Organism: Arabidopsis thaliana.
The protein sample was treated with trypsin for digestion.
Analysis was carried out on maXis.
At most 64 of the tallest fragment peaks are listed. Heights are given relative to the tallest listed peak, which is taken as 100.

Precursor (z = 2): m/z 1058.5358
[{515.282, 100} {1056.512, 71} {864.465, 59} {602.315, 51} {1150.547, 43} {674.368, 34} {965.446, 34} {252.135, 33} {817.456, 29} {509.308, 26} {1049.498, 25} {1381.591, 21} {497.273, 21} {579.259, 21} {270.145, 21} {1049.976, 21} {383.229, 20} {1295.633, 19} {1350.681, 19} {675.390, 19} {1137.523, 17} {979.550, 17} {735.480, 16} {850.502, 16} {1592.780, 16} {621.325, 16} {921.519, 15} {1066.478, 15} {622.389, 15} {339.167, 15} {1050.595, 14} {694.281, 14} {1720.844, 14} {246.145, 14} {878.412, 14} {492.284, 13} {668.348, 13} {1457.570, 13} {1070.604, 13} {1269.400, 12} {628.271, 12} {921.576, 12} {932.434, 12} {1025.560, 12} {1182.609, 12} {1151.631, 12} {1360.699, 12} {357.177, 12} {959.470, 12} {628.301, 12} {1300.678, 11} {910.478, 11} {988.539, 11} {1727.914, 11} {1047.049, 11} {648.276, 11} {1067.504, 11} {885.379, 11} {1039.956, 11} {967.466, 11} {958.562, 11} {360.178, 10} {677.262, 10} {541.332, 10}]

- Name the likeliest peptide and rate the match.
  #1 NPAILLLDEATSALDSESEK | 0.95

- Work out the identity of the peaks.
  y9 = 965.446; b5 = 509.308; y13 = 1381.591; y5 = 579.259; y11 = 1137.523; b9 = 979.550; b7 = 735.480; b8 = 850.502; y10 = 1066.478; b6 = 622.389; b10 = 1050.595; y6 = 694.281; y16 = 1720.844; y8 = 878.412; b5-NH3 = 492.284; b11 = 1151.631; y6-NH3 = 677.262

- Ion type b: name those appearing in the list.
  b5, b6, b7, b8, b9, b10 and b11.

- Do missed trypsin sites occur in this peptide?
  None.

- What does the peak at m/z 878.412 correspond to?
  The ion y8 accounts for m/z 878.412: the last 8 residues (ALDSESEK), charge 1+.